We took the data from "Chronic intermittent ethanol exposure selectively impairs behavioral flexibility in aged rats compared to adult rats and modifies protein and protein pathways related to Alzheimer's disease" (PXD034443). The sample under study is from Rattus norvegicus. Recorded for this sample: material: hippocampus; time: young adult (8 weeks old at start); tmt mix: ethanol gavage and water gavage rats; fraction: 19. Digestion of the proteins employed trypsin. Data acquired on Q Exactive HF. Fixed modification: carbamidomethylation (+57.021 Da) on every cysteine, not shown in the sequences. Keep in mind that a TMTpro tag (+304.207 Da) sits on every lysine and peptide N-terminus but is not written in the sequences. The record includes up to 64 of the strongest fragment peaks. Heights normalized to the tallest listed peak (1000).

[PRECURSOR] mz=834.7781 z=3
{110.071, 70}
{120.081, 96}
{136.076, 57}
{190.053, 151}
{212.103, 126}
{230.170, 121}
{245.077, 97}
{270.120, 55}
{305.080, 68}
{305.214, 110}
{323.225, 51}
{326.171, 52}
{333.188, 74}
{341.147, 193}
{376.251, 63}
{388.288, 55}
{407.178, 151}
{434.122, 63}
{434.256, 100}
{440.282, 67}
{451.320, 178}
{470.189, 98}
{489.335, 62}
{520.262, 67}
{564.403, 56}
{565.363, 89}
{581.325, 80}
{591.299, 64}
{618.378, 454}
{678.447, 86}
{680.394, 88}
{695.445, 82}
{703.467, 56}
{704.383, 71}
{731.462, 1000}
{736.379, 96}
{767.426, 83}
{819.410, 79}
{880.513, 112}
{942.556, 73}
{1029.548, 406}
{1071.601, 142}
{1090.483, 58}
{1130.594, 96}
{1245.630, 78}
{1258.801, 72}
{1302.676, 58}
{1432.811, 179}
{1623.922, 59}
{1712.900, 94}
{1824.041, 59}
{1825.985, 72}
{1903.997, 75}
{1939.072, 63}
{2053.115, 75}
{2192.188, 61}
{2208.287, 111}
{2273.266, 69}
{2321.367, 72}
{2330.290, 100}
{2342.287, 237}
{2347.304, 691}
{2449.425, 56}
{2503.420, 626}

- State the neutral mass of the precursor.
  A neutral mass of 2501.312 Da follows from (m/z − 1.00728) × 3.

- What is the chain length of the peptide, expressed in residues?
  Length: 21 residues.

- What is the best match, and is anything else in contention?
  * ALELPNEEATTPLDLALHGGH (99%)

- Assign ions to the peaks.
  m/z 110.071: imm(H)
m/z 270.120: y3
m/z 305.214: tag ion
m/z 326.171: internal PLD
m/z 341.147: internal PNE
m/z 376.251: b1
m/z 407.178: y4
m/z 470.189: internal PNEE
m/z 489.335: b2
m/z 520.262: y5
m/z 591.299: y6
m/z 618.378: b3
m/z 703.467: a4
m/z 704.383: y7
m/z 731.462: b4
m/z 819.410: y8
m/z 942.556: b6
m/z 1029.548: y10
m/z 1071.601: b7
m/z 1130.594: y11
m/z 1302.676: y13

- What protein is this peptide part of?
  Rho guanine nucleotide exchange factor 28 (Arhgef28, P0C6P5), residues 191 to 211.

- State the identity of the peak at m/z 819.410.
  The signal at m/z 819.410 corresponds to y8, namely the last 8 residues (DLALHGGH), charge 1+.

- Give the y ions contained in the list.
  y3, y4, y5, y6, y7, y8, y10, y11 and y13.